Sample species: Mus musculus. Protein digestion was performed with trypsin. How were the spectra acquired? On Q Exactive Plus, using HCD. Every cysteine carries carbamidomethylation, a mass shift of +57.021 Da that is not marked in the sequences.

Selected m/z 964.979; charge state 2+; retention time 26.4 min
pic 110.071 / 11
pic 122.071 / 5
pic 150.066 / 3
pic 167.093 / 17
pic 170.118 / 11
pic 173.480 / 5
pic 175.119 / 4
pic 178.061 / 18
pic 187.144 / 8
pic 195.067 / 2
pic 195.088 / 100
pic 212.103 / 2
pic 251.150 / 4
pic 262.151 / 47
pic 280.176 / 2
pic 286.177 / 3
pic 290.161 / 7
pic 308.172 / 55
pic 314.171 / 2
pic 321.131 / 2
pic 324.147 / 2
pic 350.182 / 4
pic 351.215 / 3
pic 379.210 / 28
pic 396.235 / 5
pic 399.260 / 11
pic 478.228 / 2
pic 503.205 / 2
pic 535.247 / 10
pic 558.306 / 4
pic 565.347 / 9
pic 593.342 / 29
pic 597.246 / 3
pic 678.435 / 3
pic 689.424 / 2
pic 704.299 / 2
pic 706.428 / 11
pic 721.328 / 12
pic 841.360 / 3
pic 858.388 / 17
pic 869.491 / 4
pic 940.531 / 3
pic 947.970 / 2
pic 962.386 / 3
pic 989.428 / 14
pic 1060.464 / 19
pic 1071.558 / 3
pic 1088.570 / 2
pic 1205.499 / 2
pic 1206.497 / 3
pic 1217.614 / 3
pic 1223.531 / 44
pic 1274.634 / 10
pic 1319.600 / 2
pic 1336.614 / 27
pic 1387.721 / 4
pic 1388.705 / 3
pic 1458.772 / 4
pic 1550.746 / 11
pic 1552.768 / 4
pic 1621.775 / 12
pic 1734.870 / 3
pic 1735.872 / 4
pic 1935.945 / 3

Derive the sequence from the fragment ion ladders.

Precursor m/z 964.979, charge 2+, neutral mass 1927.943 Da.

We read the y series from the C-terminus, starting from water plus a proton (19.018):
y1 175.119: +156.101 = R
y2 262.151: +87.032 = S
y4 478.228: +216.077 = a gap that may be D + T, or E + S (this step gives no order)
y5 535.247: +57.019 = G
y6 721.328: +186.081 = W
y7 858.388: +137.060 = H
y8 989.428: +131.040 = M
y9 1060.464: +71.036 = A
y10 1223.531: +163.067 = Y
y11 1336.614: +113.083 = L/I
y(n) 1550.746: +214.132 = a gap that may be L/I + T (this step gives no order)
y(n) 1621.775: +71.029 = A
y(n) 1734.870: +113.095 = L/I
Remaining mass between the last y ion and MH+: 194.08 = a gap that may be G + H (this step gives no order)

For the b series, read from the N-terminus and start from a proton (1.007):
b2 195.088: +194.081 = a gap that may be G + H (this step gives no order)
b3 308.172: +113.084 = L/I
b4 379.210: +71.038 = A
b(n) 593.342: +214.132 = a gap that may be L/I + T (this step gives no order)
b(n) 706.428: +113.086 = L/I
b(n) 869.491: +163.063 = Y
b(n) 940.531: +71.040 = A
b(n) 1071.558: +131.027 = M
b(n) 1552.768: +481.210 = a gap, not read here
Remaining mass between the last b ion and MH+ - H2O: 358.17 = a gap, not read here

Given the precursor mass, the b ion at 1552.768 and the y ion at 478.228 break bonds that are 101.04 apart: T
Given the precursor mass, the b ion at 1552.768 and the y ion at 262.151 break bonds that are 115.04 apart: D

So far the sequence reads (194.081 Da)LA(214.132 Da)LYAMHWGTDSR, with masses in place of the unread parts. Mass does not tell L from I, so L stands for either.

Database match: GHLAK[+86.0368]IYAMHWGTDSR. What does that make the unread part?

GH weighs 194.080, for the gap of 194.081.
K[+86.0368] weighs 214.132, for the gap of 214.132.
Whole peptide: calculated 1927.936 Da, measured 1927.943.

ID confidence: strong, 90%
Peaks accounted for:
imm(H) 110.071
a2+ 167.093
y1+ 175.119
b2+ 195.088
int HL 251.150
y2+ 262.151
a3+ 280.176
int AK[+86.0368] 286.177
b3-H2O+ 290.161
b3+ 308.172
int HW 324.147
a4+ 351.215
b4+ 379.210
int LAK[+86.0368] 399.260
y4+ 478.228
int YAMH 503.205
y5+ 535.247
a5+ 565.347
b5+ 593.342
a6+ 678.435
y6-NH3+ 704.299
b6+ 706.428
y6+ 721.328
y7-NH3+ 841.360
y7+ 858.388
b7+ 869.491
b8+ 940.531
y8+ 989.428
y9+ 1060.464
b9+ 1071.558
y10-NH3+ 1206.497
y10+ 1223.531
y11+ 1336.614
y12+ 1550.746
b13+ 1552.768
y13+ 1621.775
y14+ 1734.870
y14+ isotope 1735.872